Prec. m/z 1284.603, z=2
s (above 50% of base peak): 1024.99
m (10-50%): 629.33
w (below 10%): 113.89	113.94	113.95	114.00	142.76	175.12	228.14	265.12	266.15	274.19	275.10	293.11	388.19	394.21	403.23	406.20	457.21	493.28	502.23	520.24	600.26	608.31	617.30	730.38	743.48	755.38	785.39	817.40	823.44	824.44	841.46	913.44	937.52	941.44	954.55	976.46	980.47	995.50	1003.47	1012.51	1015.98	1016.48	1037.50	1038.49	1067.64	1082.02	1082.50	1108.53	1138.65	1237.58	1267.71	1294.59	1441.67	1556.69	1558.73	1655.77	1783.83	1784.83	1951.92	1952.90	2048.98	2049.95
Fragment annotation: 175.12 [y1 +R] | 274.19 [y2 +V] | 403.23 [y3 +E] | 629.33 [y5 +PE] | 730.38 [y6 +T] | 817.40 [y7 +S] | 980.47 [y8 +Y] | 1037.50 [y9 +G] | 1108.53 [y10 +A] | 1237.58 [y11 +E] | 1294.59 [y12 +G] | 1441.67 [y13 +F] | 1556.69 [y14 +D] | 1655.77 [y15 +V] | 1783.83 [y16 +Q] | 1951.92 [y18 +PA] | 976.46 [y18++] | 2048.98 [y19 +P] | 1024.99 [y19++] | 1082.02 [y20++ +N] | 293.11 [b2 +EY] | 406.20 [b3 +L] | 520.24 [b4 +N] | 617.30 [b5 +P] | 785.39 [b7 +PA] | 913.44 [b8 +Q] | 1012.51 [b9 +V] | 1015.98 [y19-H2O++] | 1016.48 [y19-NH3++] | 275.10 [b2-H2O] | 388.19 [b3-H2O] | 502.23 [b4-H2O] | 600.26 [b5-NH3] | 995.50 [b9-NH3] | 265.12 [a2] | 228.14 [LN internal] | 266.15 [PPA internal] | 394.21 [PPAQ internal] | 493.28 [PPAQV internal] | 608.31 [PPAQVD internal] | 1784.83 [y16 M+1]
Candidates, best first:
1) EYLNPPAQVDFGEAGYSTPEEVR, probability 99%
Chemical formula: C114H166N28O40; Monoisotopic mass: 2567.1816 Da; Bond coverage: 19 of 22; Protein's organism: Nitratidesulfovibrio vulgaris; Order taken from the database: E1-Y2, P6-A7, P19-E20

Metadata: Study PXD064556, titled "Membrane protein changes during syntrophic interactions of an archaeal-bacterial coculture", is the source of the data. Species listed for the study: Nitratidesulfovibrio vulgaris str. Hildenborough and Methanococcus maripaludis S2. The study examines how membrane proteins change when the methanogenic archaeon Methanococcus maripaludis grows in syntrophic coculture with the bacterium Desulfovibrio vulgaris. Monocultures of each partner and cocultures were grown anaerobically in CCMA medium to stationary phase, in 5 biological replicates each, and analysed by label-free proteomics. Experimental condition: material: whole cells; medium: CCMA medium, anaerobic, 37 °C; time: stationary phase. Digested with trypsin. Mass spectrometer: Orbitrap Exploris 480. Fragmentation method: HCD.